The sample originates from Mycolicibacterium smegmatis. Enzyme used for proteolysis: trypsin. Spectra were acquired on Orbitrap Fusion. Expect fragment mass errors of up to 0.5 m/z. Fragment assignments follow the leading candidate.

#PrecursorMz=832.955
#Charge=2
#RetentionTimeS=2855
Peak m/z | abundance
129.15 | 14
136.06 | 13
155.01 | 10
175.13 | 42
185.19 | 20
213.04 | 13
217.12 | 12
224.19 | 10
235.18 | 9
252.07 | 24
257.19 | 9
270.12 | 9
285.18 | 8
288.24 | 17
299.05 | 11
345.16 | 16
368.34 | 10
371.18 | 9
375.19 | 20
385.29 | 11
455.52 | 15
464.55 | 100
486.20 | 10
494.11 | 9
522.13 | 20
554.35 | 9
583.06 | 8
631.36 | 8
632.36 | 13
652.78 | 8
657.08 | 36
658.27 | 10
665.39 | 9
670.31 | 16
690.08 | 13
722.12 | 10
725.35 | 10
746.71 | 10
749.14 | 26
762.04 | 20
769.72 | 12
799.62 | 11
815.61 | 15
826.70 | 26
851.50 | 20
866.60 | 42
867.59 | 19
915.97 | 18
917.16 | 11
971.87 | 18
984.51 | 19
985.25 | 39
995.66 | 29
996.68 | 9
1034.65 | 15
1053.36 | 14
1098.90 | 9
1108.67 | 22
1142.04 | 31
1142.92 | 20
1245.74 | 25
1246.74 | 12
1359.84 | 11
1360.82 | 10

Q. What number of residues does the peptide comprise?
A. A total of 14 residues.

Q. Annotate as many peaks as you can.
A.
- y1 +R, 175.13
- y2 +L, 288.24
- y3 +P, 385.29
- y6 +VWV, 769.72
- y7 +P, 866.60
- y9 +LE, 1108.67
- y10 +H, 1245.74
- y11 +N, 1359.84
- y12^2 +H, 749.14
- y3-NH3, 368.34
- b6 or y5, 670.31
- y8 or b9, 995.66
- y7 isotope, 867.59
- y10 isotope, 1246.74
- y11 isotope, 1360.82

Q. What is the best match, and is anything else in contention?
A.
* APHNHLEPVWVPLR: confident, 99%

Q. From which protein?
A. Iron-containing redox enzyme family protein (MSMEG_1773, A0QTA7), residues 31 to 44; it is shared, with other genes numbering 1.